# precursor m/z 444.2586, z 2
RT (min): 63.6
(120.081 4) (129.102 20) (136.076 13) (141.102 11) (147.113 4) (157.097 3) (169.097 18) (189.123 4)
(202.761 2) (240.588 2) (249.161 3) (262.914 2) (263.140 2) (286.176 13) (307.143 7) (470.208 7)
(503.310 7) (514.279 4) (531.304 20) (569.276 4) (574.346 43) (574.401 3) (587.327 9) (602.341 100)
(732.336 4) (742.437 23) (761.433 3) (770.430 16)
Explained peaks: 189.123 is y(2), 286.176 is y(3), 531.304 is b(4), 602.341 is b(5), 770.430 is b(7), 514.279 is b(4)-NH3, 503.310 is a(4), 574.346 is a(5), 742.437 is a(7), 141.102 is internal AP-CO, 169.097 is internal AP, 120.081 is immonium F
Suggested sequence: [Carbamidomethyl]-RIGFAPAV (confidence 0.70); something unlisted (confidence 0.30)

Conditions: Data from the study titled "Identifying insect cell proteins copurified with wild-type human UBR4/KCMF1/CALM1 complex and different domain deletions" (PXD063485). The material is from Trichoplusia ni. The sample: strain: High Five cells; material: purified recombinant human UBR4/KCMF1/CALM1 complex with copurified insect proteins; extract: HisTrap affinity and size-exclusion purification. The protease here was trypsin. The fragmentation method was HCD, and the measurements were made on Orbitrap Exploris 480.